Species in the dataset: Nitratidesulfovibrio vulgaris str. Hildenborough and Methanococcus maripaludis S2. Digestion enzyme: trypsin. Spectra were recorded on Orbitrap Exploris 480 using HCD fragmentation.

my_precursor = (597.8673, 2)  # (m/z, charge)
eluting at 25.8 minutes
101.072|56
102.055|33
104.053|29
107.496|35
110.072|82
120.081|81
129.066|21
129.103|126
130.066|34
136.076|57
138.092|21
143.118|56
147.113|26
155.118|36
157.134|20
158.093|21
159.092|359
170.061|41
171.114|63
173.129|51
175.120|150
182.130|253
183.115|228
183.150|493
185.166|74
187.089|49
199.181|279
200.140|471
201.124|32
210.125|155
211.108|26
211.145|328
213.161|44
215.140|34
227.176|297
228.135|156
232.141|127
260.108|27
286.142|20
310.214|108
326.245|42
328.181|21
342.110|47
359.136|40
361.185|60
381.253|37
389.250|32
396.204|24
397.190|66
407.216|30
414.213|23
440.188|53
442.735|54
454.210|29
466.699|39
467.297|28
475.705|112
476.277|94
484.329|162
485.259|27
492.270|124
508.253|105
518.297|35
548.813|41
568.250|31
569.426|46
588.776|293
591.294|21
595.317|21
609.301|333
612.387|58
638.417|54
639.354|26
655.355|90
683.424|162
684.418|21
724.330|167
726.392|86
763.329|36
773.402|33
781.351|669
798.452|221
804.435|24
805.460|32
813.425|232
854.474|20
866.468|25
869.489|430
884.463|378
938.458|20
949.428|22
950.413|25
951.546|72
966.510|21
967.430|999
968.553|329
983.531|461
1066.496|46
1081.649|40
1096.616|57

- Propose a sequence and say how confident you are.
  ILVADAQPLVR (0.99)

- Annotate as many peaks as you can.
  175.120 y1 | 484.329 y4 | 612.387 y5 | 683.424 y6 | 798.452 y7 | 869.489 y8 | 968.553 y9 | 1081.649 y10 | 227.176 b2 | 326.245 b3 | 158.093 y1-17 | 467.297 y4-17 | 199.181 a2 | 101.072 immonium Q
Probably co-isolated: QVWGDTFEGR (2+), giving 228.135 b2 | 232.141 y2 | 361.185 y3 | 414.213 b3 | 508.253 y4 | 609.301 y5 | 724.330 y6 | 781.351 y7 | 967.430 y8 | 1066.496 y9